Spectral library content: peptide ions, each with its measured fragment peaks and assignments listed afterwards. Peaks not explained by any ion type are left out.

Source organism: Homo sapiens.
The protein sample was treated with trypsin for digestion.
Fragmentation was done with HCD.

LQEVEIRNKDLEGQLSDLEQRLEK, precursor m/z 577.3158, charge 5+
129.103,22 y1-H2O+
130.087,6 y1-NH3+
147.114,6 y1+
225.125,7 b2-NH3+
242.152,36 b2+
337.204,10 y5++
458.270,19 y7++
559.300,36 y9++
604.329,11 b10-H2O++
613.336,7 b10++
615.837,39 y10++
661.357,100 b11-NH3++
671.353,7 y11-NH3++
708.381,26 y12++
708.883,31 y12++ isotope
762.912,7 b13++
772.896,10 y13++
802.445,22 y6+
805.099,28 y20+++
826.935,9 b14++
829.441,9 y14++
1030.540,8 y8+
1117.580,9 y9+
Certainty: 99%